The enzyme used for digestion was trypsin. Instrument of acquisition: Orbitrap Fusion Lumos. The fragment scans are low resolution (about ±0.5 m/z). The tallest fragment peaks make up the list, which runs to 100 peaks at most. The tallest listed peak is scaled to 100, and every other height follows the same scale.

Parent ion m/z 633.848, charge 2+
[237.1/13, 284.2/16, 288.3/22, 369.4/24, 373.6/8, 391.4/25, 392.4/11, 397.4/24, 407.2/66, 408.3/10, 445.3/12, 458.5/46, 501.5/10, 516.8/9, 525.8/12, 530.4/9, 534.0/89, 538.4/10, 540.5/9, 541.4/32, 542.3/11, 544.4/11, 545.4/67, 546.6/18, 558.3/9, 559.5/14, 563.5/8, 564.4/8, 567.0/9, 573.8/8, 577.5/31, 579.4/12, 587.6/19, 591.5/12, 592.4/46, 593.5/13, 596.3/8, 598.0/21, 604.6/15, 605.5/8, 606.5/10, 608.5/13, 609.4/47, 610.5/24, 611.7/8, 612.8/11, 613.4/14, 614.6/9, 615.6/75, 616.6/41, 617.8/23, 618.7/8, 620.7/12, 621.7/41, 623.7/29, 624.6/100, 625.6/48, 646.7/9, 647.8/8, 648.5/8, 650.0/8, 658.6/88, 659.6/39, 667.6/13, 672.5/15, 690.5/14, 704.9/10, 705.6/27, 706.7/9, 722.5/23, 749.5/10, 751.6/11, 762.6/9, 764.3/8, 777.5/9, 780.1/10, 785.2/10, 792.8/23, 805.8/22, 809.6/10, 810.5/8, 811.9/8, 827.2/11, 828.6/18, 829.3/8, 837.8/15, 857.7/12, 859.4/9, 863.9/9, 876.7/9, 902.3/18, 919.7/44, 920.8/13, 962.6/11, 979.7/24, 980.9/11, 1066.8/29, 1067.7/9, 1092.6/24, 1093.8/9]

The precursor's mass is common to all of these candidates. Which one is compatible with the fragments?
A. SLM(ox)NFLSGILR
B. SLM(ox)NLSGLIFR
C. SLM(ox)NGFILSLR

Result: A, SLM(ox)NFLSGILR.

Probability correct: 99%
Interpreted peaks: 288.3 = y2, 445.3 = b4-NH3, 458.5 = y4, 534.0 = y9^2, 545.4 = y5, 591.5 = b5-H2O, 609.4 = b5, 610.5 = b5 isotope, 624.6 = precursor-H2O^2, 658.6 = y6, 659.6 = y6 isotope, 722.5 = b6, 805.8 = y7, 809.6 = b7, 919.7 = y8, 920.8 = y8 isotope, 962.6 = b9-NH3, 979.7 = b9, 1066.8 = y9, 1067.7 = y9 isotope, 1092.6 = b10, 1093.8 = b10 isotope